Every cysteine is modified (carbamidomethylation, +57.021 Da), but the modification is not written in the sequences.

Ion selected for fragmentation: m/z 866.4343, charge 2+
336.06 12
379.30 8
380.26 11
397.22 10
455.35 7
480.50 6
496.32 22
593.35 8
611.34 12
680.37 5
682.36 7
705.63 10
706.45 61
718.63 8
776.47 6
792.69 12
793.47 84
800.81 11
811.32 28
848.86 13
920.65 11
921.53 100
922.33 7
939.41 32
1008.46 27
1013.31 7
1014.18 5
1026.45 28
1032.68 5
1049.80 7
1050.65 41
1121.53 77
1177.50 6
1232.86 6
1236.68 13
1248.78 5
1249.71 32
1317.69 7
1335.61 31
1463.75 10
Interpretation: MFGFQAEGASPIVQNK(+8) 99%
Modified residues: a heavy SILAC label on K16
Error: -0.1 ppm
Bonds covered: 11 of 15
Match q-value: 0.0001
From protein: Threonine synthase (thrC, A0A0H3KG89)
Position in protein: 214-229
Measured neutral mass: 1730.854 Da
Peak annotations:
336.06 12 b3
379.30 8 y3-H2O
380.26 11 y3-NH3
397.22 10 y3
455.35 7 a4
480.50 6 ?
496.32 22 y4
593.35 8 b5-H2O
611.34 12 b5
680.37 5 ?
682.36 7 b6
705.63 10 ?
706.45 61 y6
718.63 8 y14-H2O²⁺
776.47 6 y7-NH3
792.69 12 ?
793.47 84 y7
800.81 11 y15²⁺
811.32 28 b7
848.86 13 ?
920.65 11 ?
921.53 100 y9
922.33 7 ?
939.41 32 b9
1008.46 27 b10-H2O
1013.31 7 ?
1014.18 5 ?
1026.45 28 b10
1032.68 5 y10-H2O
1049.80 7 ?
1050.65 41 y10
1121.53 77 y11
1177.50 6 ?
1232.86 6 ?
1236.68 13 b12
1248.78 5 ?
1249.71 32 y12
1317.69 7 b13-H2O
1335.61 31 b13
1463.75 10 b14

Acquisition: Sample from Staphylococcus aureus subsp. aureus str. Newman. Proteins were subjected to digestion with trypsin. The fragments were produced by CID. MS2 resolution: low (0.5 m/z tolerance).